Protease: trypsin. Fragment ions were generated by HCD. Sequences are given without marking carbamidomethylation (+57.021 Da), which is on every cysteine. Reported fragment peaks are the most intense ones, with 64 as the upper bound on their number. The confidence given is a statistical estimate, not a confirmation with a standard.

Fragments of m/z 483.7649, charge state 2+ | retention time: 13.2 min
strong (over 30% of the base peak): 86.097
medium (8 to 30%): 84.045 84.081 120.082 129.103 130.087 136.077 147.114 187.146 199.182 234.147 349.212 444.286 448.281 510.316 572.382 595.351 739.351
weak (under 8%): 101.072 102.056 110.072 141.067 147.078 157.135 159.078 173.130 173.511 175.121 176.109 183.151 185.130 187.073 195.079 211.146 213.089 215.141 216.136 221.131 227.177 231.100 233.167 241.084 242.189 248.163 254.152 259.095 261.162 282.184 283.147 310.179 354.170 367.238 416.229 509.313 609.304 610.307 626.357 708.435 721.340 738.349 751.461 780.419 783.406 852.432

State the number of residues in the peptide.
Residue count: 8.

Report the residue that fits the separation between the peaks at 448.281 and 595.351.
Difference 147.070, in line with phenylalanine (F) (residue mass 147.068).

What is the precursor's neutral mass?
The m/z less the proton mass (1.00728), all multiplied by 2, is 965.515 Da.

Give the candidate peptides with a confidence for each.
EEIFVTTK
Certainty: 99%

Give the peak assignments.
y1 +K at 147.11 | y2 +T at 248.16 | y3 +T at 349.21 | y4 +V at 448.28 | y5 +F at 595.35 | y6 +I at 708.44 | b2 +EE at 259.10 | y1-H2O at 129.10 | y1-NH3 at 130.09 | b2-H2O at 241.08 | b3-H2O at 354.17 | a1 at 102.06 | a2 at 231.10 | IF-CO internal at 233.17 | IF internal at 261.16 | E-H2O immonium at 84.05 | K-NH3 immonium at 84.08 | L/I immonium at 86.10 | F immonium at 120.08

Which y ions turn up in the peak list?
y1, y2, y3, y4, y5 and y6.